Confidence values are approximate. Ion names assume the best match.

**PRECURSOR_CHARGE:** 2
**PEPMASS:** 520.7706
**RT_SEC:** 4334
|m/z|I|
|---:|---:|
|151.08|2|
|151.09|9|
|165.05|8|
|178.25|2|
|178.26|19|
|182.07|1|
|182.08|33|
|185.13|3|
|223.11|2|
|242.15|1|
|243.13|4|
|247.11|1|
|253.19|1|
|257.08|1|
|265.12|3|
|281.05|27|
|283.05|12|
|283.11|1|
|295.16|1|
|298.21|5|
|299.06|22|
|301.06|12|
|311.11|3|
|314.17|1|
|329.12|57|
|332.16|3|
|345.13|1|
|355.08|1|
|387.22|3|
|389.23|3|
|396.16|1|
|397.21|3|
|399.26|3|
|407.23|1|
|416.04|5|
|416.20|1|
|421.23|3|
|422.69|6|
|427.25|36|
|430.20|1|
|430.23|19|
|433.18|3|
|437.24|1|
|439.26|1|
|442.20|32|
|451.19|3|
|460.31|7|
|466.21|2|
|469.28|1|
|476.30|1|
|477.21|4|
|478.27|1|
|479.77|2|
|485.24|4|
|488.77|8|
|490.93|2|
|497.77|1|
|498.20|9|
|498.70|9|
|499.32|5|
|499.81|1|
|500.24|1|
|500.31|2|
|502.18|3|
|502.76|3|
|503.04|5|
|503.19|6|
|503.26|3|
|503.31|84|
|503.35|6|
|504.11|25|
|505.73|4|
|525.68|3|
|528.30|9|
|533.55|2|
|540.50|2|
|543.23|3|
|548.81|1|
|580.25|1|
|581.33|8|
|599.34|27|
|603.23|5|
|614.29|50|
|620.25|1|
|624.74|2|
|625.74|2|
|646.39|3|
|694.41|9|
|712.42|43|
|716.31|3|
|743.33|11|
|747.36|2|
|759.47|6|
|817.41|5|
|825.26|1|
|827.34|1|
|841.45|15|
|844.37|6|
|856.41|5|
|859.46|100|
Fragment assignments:
- y1 +Y, 182.08
- y2 +M[+15.9949], 329.12
- y3 +L, 442.20
- y5 +TA, 614.29
- y6 +E, 743.33
- y7 +L, 856.41
- b2 +LA, 185.13
- b3 +L, 298.21
- b4 +E, 427.25
- b5 +T, 528.30
- b6 +A, 599.34
- b7 +L, 712.42
- b8 +M[+15.9949], 859.46
- y2-CH4SO, 265.12
- y2-H2O, 311.11
- b6-H2O, 581.33
- b7-H2O, 694.41
- b8-H2O, 841.45
- a4, 399.26
- a5, 500.31
- parent-CH4SO++, 488.77
- internal LE, 243.13
- internal ALE, 314.17
- internal ALM[+15.9949], 332.16
Candidate: LALETALM[+15.9949]Y
Confidence: 0.99
Mods: oxidation on M8
Formula: C47H77N9O15S
Calculated monoisotopic mass: 1039.5260 Da
Precursor error: +0.6 ppm
Explained intensity: 53%
Backbone bonds with an ion: 7 of 8
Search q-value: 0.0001
Organism: Homo sapiens
Measured neutral mass: 1039.527 Da

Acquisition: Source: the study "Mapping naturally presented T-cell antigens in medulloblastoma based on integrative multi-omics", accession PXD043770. Source organism: Homo sapiens. Sample details: material: brain tumor tissue; clinical group: medulloblastoma; extract: HLA class I immunoprecipitation (W6/32). No protease digestion was performed before the peptides were measured. Recorded with CID fragmentation (instrument: Orbitrap Fusion Lumos).